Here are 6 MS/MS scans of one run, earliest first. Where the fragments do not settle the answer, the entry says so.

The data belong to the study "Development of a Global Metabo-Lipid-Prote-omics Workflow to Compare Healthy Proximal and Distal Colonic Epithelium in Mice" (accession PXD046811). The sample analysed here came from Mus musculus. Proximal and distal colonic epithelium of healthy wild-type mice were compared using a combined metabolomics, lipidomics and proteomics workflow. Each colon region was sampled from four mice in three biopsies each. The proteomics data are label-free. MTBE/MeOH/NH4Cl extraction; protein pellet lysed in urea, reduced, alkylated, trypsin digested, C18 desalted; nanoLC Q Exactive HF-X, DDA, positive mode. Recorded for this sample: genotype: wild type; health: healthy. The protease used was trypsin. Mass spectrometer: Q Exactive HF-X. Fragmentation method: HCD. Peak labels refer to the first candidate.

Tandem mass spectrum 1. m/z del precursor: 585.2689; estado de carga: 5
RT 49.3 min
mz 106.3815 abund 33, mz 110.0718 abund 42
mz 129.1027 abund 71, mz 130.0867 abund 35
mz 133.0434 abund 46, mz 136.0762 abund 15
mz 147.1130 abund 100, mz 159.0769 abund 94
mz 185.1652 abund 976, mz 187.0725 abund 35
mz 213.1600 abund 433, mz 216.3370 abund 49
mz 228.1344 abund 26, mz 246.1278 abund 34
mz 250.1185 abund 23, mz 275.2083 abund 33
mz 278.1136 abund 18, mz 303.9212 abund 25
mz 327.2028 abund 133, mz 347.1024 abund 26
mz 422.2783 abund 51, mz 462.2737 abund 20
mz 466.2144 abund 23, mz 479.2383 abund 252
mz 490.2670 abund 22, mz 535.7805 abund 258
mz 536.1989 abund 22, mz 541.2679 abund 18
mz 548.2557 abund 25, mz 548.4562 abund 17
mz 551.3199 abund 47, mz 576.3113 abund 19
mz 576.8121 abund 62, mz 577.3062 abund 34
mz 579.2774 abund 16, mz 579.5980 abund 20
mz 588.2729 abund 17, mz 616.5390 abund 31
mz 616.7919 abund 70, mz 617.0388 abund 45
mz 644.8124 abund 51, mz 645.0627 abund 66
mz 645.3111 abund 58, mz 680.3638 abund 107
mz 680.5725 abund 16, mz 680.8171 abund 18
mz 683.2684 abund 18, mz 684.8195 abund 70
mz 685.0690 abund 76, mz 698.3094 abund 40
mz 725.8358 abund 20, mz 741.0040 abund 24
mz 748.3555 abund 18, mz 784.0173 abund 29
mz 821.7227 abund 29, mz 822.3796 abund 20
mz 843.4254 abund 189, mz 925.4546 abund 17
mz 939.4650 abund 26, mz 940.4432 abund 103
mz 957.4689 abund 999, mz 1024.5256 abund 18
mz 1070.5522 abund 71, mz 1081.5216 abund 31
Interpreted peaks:
| m/z | ion |
|---|---|
| 466.2144 | y7++ |
| 698.3094 | y17+++ |
| 741.0040 | y18+++ +K |
| 784.0173 | y19+++ +E |
| 821.7227 | y20+++ +I |
| 187.0725 | b2+ +DA |
| 347.1024 | b3+ +C(cam) |
| 159.0769 | a2+ |
| 110.0718 | imm. H |
| 133.0434 | imm. C(cam) |
Peptide: DAC(cam)IIEKGEEHC(cam)GHLIEAHKEC(cam)MR (90%)
Chemical formula: C119H192N38O40S4 | Monoisotopic mass: 2921.3041 Da | Source protein: Cytochrome c oxidase copper chaperone (Cox17, P56394) | Species: Mus musculus
Likely also present: VINYEEFKK/2 at m/z 585.31, with y1+ 147.1130, b2+ 213.1600, y2+ 275.2083, b3+ 327.2028, y3+ 422.2783, b4+ 490.2670, y4+ 551.3199, y5+ 680.3638, b6+ 748.3555, y6+ 843.4254, y7+ 957.4689, y8+ 1070.5522

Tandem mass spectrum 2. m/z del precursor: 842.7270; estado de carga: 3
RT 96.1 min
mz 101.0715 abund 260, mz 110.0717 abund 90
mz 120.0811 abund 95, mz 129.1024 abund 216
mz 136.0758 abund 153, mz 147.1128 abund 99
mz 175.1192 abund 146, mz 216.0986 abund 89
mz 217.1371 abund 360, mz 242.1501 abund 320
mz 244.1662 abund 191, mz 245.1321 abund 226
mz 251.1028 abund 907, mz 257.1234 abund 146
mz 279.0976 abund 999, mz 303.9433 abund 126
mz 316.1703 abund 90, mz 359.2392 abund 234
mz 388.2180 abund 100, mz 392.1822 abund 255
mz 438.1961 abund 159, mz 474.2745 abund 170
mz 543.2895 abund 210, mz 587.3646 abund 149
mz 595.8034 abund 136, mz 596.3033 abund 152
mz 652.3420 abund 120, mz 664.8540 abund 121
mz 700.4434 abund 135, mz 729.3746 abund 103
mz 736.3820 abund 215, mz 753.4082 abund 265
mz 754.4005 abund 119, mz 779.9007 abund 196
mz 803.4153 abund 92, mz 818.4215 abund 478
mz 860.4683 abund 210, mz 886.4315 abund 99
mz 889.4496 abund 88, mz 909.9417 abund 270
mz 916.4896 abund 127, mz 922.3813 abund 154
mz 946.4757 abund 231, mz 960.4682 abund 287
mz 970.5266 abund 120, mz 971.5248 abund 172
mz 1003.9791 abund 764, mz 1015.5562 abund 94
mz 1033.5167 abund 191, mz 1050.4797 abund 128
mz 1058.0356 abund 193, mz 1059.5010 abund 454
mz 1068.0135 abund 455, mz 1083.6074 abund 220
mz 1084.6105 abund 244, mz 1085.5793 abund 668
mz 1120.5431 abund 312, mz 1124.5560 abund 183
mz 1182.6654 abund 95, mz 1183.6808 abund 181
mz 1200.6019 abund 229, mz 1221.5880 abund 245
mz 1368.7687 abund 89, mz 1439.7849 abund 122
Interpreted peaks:
| m/z | ion |
|---|---|
| 175.1192 | y1+ +R |
| 359.2392 | y3+ +LA |
| 474.2745 | y4+ +D |
| 700.4434 | y6+ +LL |
| 860.4683 | y7+ +C(cam) |
| 1085.5793 | y9+ +PQ |
| 543.2895 | y9++ |
| 1200.6019 | y10+ +D |
| 664.8540 | y11++ +K |
| 729.3746 | y12++ +E |
| 779.9007 | y13++ +T |
| 909.9417 | y15++ +ME |
| 960.4682 | y16++ +T |
| 1003.9791 | y17++ +S |
| 1068.0135 | y18++ +Q |
| 1124.5560 | y19++ +I |
| 279.0976 | b2+ +DY |
| 392.1822 | b3+ +I |
| 970.5266 | y8-H2O+ |
| 1059.5010 | y18-NH3++ |
| 251.1028 | a2+ |
| 216.0986 | int QS |
| 101.0715 | imm. Q |
| 136.0758 | imm. Y |
Peptide: DYIQSTMETEKDPQC(cam)LLDLAR (90%)
Chemical formula: C106H172N28O39S2 | Monoisotopic mass: 2525.1778 Da
Likely also present: QLLHNFPPDQLTSSGAPFWSGPK/3 at m/z 842.09, with y1+ 147.1128, b2+ 242.1501, y2+ 244.1662, y4+ 388.2180, b6+ 753.4082, y7+ 818.4215, y9+ 946.4757, y10+ 1033.5167, y11+ 1120.5431, y12+ 1221.5880

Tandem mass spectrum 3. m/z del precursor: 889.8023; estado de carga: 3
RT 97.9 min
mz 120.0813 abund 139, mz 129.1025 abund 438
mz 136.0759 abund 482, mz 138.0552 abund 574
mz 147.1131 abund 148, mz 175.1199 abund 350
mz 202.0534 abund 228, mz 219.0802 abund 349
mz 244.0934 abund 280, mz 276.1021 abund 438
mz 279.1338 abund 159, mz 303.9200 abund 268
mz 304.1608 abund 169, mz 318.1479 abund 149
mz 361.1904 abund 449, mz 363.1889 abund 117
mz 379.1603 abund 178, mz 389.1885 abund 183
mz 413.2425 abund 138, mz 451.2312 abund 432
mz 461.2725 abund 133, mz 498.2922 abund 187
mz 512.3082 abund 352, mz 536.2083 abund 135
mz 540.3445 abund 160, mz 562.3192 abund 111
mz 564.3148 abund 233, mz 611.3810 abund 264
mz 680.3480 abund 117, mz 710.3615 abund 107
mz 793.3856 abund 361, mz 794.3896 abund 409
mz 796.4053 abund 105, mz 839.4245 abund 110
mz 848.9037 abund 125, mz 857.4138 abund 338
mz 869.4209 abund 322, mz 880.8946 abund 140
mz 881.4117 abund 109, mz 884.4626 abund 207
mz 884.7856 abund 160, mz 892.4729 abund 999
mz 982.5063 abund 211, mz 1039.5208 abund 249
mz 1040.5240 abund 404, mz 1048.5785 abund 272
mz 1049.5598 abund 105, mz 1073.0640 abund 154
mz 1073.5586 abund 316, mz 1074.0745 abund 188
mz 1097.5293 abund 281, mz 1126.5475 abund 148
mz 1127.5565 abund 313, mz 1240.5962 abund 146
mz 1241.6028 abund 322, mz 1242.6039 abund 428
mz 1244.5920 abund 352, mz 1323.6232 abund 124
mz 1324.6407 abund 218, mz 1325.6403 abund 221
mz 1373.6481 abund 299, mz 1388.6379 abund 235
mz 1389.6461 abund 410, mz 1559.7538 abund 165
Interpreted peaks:
| m/z | ion |
|---|---|
| 147.1131 | y1+ +K |
| 892.4729 | y8+ |
| 1048.5785 | y10+ +GV |
| 710.3615 | b13++ |
| 129.1025 | y1-H2O+ |
| 120.0813 | imm. F |
Peptide: KVVDNTTAKEFADSLGVPFLETSAK (60%); other (40%)
Likely also present: DAGYEFDIC(cam)FTSVQK/2 at m/z 890.40, with b3+ 244.0934, y4+ 461.2725, y5+ 562.3192, y7+ 869.4209, y8+ 982.5063, y9+ 1097.5293, y10+ 1244.5920, y11+ 1373.6481

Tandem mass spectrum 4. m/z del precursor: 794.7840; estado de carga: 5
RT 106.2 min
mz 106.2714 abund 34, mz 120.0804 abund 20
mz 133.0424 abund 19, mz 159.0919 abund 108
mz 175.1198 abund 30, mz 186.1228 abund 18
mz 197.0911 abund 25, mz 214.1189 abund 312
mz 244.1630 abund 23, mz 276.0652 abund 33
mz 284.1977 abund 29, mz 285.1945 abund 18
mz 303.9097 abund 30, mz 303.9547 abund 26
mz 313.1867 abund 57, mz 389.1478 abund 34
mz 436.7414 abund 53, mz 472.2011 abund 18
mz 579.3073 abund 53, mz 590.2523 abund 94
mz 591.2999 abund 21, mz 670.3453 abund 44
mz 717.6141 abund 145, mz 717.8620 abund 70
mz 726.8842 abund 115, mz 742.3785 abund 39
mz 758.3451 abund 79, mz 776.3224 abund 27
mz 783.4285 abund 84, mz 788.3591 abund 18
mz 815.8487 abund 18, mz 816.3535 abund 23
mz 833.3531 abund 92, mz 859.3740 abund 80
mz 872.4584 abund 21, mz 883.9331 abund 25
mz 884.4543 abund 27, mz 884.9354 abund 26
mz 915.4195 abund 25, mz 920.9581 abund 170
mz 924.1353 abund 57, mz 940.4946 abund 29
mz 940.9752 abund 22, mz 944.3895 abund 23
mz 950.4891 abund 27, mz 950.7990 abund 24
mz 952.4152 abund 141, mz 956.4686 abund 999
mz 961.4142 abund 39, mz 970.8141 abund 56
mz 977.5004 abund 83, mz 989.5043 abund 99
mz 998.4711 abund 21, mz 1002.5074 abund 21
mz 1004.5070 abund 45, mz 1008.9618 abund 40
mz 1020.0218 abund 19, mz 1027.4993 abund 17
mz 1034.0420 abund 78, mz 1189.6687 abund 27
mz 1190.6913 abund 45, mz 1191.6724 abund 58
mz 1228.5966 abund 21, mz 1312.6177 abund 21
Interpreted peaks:
| m/z | ion |
|---|---|
| 175.1198 | y1+ +R |
| 590.2523 | y5+ |
| 776.3224 | y6+ +W |
| 833.3531 | y7+ +G |
| 961.4142 | y8+ +Q |
| 758.3451 | y13++ |
| 815.8487 | y14++ +D |
| 859.3740 | y15++ +S |
| 952.4152 | y16++ +W |
| 1008.9618 | y17++ +L |
| 670.3453 | b12++ |
| 726.8842 | b13++ +L |
| 783.4285 | b14++ +L |
| 920.9581 | b16++ +C(cam)D |
| 977.5004 | b17++ +L |
| 1034.0420 | b18++ +L |
| 970.8141 | b25+++ |
| 944.3895 | y8-NH3+ |
| 472.2011 | y8-H2O++ |
| 284.1977 | int GLL |
| 389.1478 | int LC(cam)D |
| 133.0424 | imm. C(cam) |
| 159.0919 | imm. W |
| 816.3535 | y14++ 13C |
Peptide: RIMRPTDVPDTGLLC(cam)DLLWSDPDKDVQGWGENDR (90%)
Chemical formula: C170H265N49O57S2 | Monoisotopic mass: 3968.8785 Da | Source protein: Serine/threonine-protein phosphatase PP1-beta catalytic subunit (Ppp1cb, P62141) | Species: Mus musculus

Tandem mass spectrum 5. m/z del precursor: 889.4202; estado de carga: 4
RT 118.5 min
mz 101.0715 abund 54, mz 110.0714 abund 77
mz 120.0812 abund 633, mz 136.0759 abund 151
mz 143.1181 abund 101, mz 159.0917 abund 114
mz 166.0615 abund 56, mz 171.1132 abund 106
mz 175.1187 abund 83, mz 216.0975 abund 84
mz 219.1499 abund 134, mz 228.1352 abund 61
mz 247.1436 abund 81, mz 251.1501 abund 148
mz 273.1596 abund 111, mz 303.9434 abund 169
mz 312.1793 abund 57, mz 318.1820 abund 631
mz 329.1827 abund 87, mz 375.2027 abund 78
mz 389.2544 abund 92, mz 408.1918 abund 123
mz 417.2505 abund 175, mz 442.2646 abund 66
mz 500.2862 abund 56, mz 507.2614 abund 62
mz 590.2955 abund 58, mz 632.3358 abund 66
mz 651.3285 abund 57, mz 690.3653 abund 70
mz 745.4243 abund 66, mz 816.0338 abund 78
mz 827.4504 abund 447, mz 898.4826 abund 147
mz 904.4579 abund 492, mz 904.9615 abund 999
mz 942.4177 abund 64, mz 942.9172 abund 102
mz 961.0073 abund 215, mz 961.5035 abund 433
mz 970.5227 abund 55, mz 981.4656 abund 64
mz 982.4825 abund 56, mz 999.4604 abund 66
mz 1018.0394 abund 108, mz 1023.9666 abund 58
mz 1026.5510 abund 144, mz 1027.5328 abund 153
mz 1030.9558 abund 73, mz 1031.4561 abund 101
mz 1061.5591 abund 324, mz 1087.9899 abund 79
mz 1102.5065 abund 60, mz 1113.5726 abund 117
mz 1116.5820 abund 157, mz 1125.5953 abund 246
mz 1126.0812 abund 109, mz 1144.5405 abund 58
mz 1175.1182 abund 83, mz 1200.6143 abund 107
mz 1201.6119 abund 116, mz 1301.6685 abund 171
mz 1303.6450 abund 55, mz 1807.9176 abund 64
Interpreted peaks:
| m/z | ion |
|---|---|
| 1087.9899 | y18++ |
| 1144.5405 | y19++ +L |
| 251.1501 | b2+ +LH |
| 1102.5065 | b10-H2O+ |
| 942.4177 | b16-H2O++ |
| 942.9172 | b16-NH3++ |
| 101.0715 | imm. Q |
| 110.0714 | imm. H |
| 120.0812 | imm. F |
| 136.0759 | imm. Y |
| 159.0917 | imm. W |
Peptide: LHPDPGTWESFLENFMDGKVSYGSWYQHVK (60%); other (40%)
Likely also present: GIFVQSLIPFYVTSSGAAPASFLHR/3 at m/z 889.15, with b2+ 171.1132, y1+ 175.1187, y2+ 312.1793, b3+ 318.1820, b4+ 417.2505, b6+ 632.3358, b7+ 745.4243, y7+ 827.4504, y10+ 1026.5510, y11+ 1113.5726, y12+ 1200.6143, y13+ 1301.6685, y17+ 1807.9176

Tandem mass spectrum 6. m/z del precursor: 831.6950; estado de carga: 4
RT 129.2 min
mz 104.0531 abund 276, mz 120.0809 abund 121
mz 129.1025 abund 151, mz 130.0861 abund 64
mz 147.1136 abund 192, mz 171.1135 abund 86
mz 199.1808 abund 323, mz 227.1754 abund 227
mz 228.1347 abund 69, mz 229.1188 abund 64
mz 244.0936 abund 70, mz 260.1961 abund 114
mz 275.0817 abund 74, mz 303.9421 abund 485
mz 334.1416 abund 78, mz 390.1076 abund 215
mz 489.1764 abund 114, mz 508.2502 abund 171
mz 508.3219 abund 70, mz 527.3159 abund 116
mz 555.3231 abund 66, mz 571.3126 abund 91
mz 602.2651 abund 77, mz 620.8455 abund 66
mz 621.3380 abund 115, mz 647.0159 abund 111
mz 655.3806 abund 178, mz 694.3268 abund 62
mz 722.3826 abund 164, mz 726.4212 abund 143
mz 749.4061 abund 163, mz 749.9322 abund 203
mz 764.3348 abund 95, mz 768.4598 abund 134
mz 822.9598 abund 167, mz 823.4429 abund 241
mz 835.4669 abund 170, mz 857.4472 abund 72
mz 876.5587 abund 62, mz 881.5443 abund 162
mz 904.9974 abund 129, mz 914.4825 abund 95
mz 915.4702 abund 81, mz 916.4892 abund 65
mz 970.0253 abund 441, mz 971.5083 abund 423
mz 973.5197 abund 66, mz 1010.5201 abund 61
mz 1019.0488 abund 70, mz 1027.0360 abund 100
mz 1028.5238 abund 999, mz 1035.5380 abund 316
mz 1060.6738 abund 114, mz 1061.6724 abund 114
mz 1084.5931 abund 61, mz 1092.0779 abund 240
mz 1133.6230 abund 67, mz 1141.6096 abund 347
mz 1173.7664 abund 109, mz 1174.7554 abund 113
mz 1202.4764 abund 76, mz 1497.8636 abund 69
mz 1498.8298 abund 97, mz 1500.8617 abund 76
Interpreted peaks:
| m/z | ion |
|---|---|
| 147.1136 | y1+ +K |
| 260.1961 | y2+ +L |
| 508.3219 | y4+ +TF |
| 726.4212 | y6+ +AF |
| 857.4472 | y7+ +M |
| 914.4825 | y8+ +G |
| 971.5083 | y9+ +G |
| 1028.5238 | y10+ +G |
| 1141.6096 | y11+ +I |
| 571.3126 | y11++ |
| 171.1135 | b2+ +VA |
| 527.3159 | b5+ +DKI |
| 655.3806 | b6+ +Q |
| 768.4598 | b7+ +L |
| 881.5443 | b8+ +I |
| 555.3231 | b10++ +NN |
| 620.8455 | b11++ +M |
| 970.0253 | b17++ |
| 647.0159 | b17+++ |
| 1035.5380 | b18++ +M |
| 1092.0779 | b19++ +I |
| 129.1025 | y1-H2O+ |
| 130.0861 | y1-NH3+ |
| 1010.5201 | y10-H2O+ |
| 1027.0360 | b18-NH3++ |
| 199.1808 | int LI-CO |
| 227.1754 | int LI |
| 228.1347 | int IN |
| 229.1188 | int LD |
| 244.0936 | int NE |
| 104.0531 | imm. M |
| 120.0809 | imm. F |
Peptide: VADKIQLINNMLDKVNEMIIGGGMAFTFLK (99%)
Chemical formula: C149H247N37O42S3 | Monoisotopic mass: 3322.7491 Da | Source protein: Phosphoglycerate kinase 1 (Pgk1, P09411) | Species: Mus musculus